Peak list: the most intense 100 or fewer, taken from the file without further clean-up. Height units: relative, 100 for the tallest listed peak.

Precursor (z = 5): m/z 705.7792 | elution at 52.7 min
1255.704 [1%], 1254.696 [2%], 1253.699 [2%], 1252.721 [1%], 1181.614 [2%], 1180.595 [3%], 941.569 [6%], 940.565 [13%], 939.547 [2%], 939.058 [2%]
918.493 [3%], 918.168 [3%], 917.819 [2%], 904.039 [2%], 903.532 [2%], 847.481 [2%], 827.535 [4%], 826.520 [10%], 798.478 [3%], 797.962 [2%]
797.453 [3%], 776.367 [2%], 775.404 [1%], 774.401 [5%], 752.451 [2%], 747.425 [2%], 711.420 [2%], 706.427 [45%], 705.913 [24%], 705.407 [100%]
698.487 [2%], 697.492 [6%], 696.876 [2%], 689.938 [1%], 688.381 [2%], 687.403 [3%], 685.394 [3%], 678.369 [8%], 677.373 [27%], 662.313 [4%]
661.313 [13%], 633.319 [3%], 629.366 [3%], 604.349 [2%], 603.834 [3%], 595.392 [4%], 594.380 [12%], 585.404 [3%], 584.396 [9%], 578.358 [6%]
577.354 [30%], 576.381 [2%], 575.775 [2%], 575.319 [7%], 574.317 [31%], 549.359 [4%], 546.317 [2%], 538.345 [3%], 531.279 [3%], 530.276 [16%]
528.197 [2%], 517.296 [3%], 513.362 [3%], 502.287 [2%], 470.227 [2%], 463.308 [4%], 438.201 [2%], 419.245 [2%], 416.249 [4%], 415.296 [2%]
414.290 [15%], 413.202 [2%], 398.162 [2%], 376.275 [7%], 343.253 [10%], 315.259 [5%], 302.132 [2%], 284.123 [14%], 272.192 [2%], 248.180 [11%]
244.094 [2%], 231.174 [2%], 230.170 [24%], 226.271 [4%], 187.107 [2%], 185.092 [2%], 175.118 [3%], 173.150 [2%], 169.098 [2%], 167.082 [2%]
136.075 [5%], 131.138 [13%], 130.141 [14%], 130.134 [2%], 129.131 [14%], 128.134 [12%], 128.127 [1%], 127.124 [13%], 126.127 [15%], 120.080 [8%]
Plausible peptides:
1) [+229.1629]-DGQMLPGEDEPLHALVTANTMENVK[+229.1629]K[+229.1629] - probable, 90%
Mods: a TMT 6/10/11-plex tag on the N-terminus, a TMT 6/10/11-plex tag on K25 and a TMT 6/10/11-plex tag on K26
Chemical formula: C144[13C]12H257N36[15N]3O48S2
Precursor error: -0.8 ppm
Bond coverage: 9 of 25
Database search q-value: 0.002
Source protein: Splicing factor 1 (SF1, Q15637)
Residues: 192-217
Observed mass: 3523.860 Da
Order not shown by the fragments: D1-Q3, P6-H13, L15-V16, T17-A18, N19-M21, E22-K25
Fragment ions: 126.127 reporter ion, 127.124 reporter ion, 128.127 reporter ion, 128.134 reporter ion, 129.131 reporter ion, 130.134 reporter ion, 130.141 reporter ion, 131.138 reporter ion, 230.170 tag ion, 231.174 tag ion 13C, 376.275 y1, 502.287 a3, 530.276 b3, 531.279 b3 13C, 538.345 y5^2+, 633.319 a4, 661.313 b4, 662.313 b4 13C, 711.420 y8^2+, 774.401 b5, 775.404 b5 13C, 797.453 y10^2+, 797.962 y10^2+ 13C, 903.532 y12^2+, 904.039 y12^2+ 13C, 917.819 y21^3+, 939.058 y13^2+

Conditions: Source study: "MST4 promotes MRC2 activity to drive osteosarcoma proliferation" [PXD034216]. Taxonomy: Homo sapiens. Sample conditions: strain: SaOS-2; material: osteosarcoma cells; tmt mix: MST4 overexpression and empty vector control, three replicates each. The protein sample was treated with trypsin for digestion. How were the spectra acquired? On Orbitrap Fusion, using HCD.